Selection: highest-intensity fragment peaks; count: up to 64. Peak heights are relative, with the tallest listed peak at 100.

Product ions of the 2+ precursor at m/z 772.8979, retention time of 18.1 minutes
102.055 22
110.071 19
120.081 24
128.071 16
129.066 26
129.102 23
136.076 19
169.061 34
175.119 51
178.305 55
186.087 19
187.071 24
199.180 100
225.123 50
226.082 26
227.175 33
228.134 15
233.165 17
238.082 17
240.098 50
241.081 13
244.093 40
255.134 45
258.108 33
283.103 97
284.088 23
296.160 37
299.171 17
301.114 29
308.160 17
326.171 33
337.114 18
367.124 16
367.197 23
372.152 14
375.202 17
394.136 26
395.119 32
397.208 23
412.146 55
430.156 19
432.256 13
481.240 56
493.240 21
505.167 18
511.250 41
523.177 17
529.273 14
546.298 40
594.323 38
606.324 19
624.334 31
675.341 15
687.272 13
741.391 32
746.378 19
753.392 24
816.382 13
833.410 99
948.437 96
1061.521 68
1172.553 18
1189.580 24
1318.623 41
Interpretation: LIEQLDSAENKER
Confidence in the match: very strong, 99%
Next best: n/a
PTMs: none; Chemical formula: C64H109N19O25; Explained intensity: 33%; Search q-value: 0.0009; Protein: N-myc downstream regulated (O3P69_004730, A0AAW0UAY8); Position in protein: 178-190; Species: Scylla paramamosain; Observed mass: 1543.781 Da; Residues the ladder does not order: K11-E12
Explained peaks: 199.180 a2 | 833.410 y7 | 948.437 y8 | 1061.521 y9 | 175.119 y1 | 1318.623 y11 | 546.298 y4 | 227.175 b2 | 1189.580 y10 | 102.055 immonium E | 746.378 y6 | 1172.553 y10-NH3 | 675.341 y5 | 529.273 y4-NH3 | 432.256 y3 | 816.382 y7-NH3

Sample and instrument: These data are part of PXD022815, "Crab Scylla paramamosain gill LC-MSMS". The sample is from Scylla paramamosain. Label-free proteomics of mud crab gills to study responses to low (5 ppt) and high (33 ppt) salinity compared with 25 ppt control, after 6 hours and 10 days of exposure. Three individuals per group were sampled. Proteolysis was carried out with trypsin. How were the spectra acquired? On Orbitrap Fusion Lumos, using HCD.